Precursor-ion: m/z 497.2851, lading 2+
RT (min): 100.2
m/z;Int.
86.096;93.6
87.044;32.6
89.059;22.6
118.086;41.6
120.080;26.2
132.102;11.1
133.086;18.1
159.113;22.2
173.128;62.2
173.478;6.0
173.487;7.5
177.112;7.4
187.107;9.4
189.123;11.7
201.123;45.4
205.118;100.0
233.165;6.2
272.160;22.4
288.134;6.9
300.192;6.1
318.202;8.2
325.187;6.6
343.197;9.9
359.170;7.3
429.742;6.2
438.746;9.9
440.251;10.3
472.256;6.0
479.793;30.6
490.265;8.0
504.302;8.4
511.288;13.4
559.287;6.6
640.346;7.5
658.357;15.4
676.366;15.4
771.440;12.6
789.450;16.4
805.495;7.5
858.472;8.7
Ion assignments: 86.096 [immonium L/I], 118.086 [y1], 120.080 [immonium F], 173.128 [a2], 187.107 [y2-H2O], 201.123 [b2], 205.118 [y2], 272.160 [b3], 300.192 [y3-H2O], 318.202 [y3], 325.187 [b4-H2O], 343.197 [b4], 472.256 [b5-H2O], 490.265 [b5], 504.302 [y5], 559.287 [b6-H2O], 658.357 [b7-H2O], 676.366 [b7], 771.440 [b8-H2O], 789.450 [b8], 858.472 [b9-H2O]
Sequence: SLAAFSVISV
How sure: near certain, 99%
Formula: C46H76N10O14
Precursor mass error: +1.4 ppm
Intensity explained: 68%
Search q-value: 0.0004
Taxon: Homo sapiens
Neutral mass: 992.556 Da
Residues whose order the peaks leave open: S1-L2, S6-V7

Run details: Sample source (organism): Homo sapiens. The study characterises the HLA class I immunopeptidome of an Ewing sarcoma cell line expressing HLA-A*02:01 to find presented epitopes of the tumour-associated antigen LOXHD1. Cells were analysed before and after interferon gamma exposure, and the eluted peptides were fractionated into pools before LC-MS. Conditions of this sample: run type: fraction series; strain: SK-N-MC expressing HLA-A*02:01; material: cells; health: Ewing sarcoma; treatment: interferon gamma; dose: 100 IU/mL; time: 24 h; extract: HLA class I peptides (bb7.2 immunoprecipitation); fraction: 6. The peptides were not produced by a protease digestion step. Data were collected with HCD fragmentation on Orbitrap Fusion.